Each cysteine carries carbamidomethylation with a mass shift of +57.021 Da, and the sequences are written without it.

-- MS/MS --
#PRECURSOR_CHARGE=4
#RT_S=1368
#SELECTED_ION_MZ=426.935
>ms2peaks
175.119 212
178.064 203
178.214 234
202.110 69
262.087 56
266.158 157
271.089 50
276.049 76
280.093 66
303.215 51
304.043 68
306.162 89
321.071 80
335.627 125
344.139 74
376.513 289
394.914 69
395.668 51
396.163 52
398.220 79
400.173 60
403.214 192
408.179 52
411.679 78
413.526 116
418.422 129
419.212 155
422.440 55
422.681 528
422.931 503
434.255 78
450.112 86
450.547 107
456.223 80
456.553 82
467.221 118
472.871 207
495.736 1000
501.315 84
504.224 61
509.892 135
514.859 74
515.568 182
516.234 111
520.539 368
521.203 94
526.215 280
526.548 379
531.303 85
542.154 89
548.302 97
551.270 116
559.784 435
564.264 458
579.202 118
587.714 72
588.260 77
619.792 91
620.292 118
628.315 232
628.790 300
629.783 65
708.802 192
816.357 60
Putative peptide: KCCEHGMRENPMR
Certainty: high
Modifications: only the fixed ones
Formula: C65H109N25O21S4
Matched intensity: 50%
Backbone bonds with an ion: 9 of 12
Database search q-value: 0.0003
Measured neutral mass: 1703.711 Da
Order not fixed by the main ion series: M7-N10
Peak labels: 175.119 y1, 202.110 y3++, 306.162 y2, 321.071 int(CC), 376.513 y9+++, 394.914 y12++++, 403.214 y3, 422.681 precursor-NH3++++, 422.931 precursor-NH3++++ isotope, 450.112 int(CCE), 467.221 y7++, 472.871 y11+++, 495.736 y8++, 526.215 y12+++, 526.548 y12+++ isotope, 564.264 y9++, 628.790 y10++, 708.802 y11++

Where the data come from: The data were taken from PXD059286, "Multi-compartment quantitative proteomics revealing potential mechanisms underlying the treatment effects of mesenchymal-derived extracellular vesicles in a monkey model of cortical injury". The sample under study is from Macaca mulatta. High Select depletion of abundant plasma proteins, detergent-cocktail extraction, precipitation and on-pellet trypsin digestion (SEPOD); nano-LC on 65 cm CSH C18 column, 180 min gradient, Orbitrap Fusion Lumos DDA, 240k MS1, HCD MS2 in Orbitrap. Conditions of this sample: material: depleted plasma; health: cortical injury of primary motor cortex; time: 14 days after injury (before second infusion). Digested with trypsin. Instrument: Orbitrap Fusion Lumos, HCD.